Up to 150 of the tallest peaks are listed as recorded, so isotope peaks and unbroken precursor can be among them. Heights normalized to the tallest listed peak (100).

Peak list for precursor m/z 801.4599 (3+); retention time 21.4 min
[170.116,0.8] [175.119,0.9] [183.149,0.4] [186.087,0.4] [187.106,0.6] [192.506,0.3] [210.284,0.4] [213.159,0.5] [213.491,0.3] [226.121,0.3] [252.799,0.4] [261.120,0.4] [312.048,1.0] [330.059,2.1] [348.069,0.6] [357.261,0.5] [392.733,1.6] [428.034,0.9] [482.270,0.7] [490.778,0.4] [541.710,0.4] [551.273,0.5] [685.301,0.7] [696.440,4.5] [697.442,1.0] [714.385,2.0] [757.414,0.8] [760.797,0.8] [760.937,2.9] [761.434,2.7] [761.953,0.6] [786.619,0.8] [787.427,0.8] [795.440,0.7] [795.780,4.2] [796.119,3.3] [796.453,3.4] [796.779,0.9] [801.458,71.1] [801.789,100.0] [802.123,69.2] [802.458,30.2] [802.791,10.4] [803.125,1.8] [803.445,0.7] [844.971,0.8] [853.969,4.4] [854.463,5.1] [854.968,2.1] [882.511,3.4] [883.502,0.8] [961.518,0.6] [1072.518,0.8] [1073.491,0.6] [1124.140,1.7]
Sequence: RVLLVDGEPVGAINRVPASGQVR (60%)
Precursor neutral mass: 2401.358 Da
Peak assignments: y1 at 175.12, y7 at 714.39, y15++ at 760.94, y17++ at 853.97, b6 at 696.44, b8 at 882.51, y17-H2O++ at 844.97, prec-NH3+++ at 795.78, prec+++ at 801.46, internal GQ at 186.09, internal VL at 213.16, b6 M+1 at 697.44, y15++ M+1 at 761.43, prec-NH3+++ M+1 at 796.12, prec-NH3+++ M+2 at 796.45, prec+++ M+1 at 801.79, prec+++ M+2 at 802.12, prec+++ M+3 at 802.46, y17++ M+1 at 854.46, y17++ M+2 at 854.97

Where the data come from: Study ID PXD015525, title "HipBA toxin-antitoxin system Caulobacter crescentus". Sample: Caulobacter vibrioides NA1000. Sample details: strain: NA1000; material: cells; genotype: wild type; time: exponential phase; medium: PYE; extract: SCX fraction, IMAC phosphopeptide enrichment. enzyme=trypsin. The spectra come from Q Exactive, and fragmentation was by HCD.